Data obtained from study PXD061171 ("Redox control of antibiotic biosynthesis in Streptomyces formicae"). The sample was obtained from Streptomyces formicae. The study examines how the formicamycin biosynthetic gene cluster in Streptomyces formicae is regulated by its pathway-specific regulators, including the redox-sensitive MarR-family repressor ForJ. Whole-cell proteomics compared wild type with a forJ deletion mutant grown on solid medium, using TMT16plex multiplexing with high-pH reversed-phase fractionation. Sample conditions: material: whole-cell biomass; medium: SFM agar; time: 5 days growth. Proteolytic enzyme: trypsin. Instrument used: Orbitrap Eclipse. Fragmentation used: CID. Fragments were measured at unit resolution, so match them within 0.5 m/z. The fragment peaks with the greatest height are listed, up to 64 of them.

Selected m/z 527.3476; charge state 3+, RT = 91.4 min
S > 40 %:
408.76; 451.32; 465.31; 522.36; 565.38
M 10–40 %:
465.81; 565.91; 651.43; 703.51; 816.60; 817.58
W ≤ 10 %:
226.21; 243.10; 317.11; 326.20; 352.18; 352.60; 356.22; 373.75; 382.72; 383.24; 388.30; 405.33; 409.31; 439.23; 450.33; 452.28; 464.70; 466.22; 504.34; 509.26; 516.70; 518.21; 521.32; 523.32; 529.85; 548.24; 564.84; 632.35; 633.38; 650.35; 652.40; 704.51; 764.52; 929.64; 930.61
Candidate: (+304.21)-LTLALIEAK(+304.21) (prob. 0.99)
Mods: a TMTpro tag on the N-terminus and a TMTpro tag on K9 | Calculated monoisotopic mass: 1579.0206 Da | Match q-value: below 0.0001 | Organism: Streptomyces formicae | Order not shown by the fragments: L1-A4
Peak labels:
465.31 b6²⁺
565.38 b8²⁺
451.32 y1
522.36 y2
408.76 b5²⁺
651.43 y3
816.60 b5
703.51 b4
817.58 b5 13C
452.28 y1 13C
652.40 y3 13C
382.72 y4²⁺
633.38 y3-H2O
929.64 b6
523.32 y2 13C
326.20 y3²⁺
352.18 b4²⁺
504.34 y2-H2O
704.51 b4 13C
764.52 y4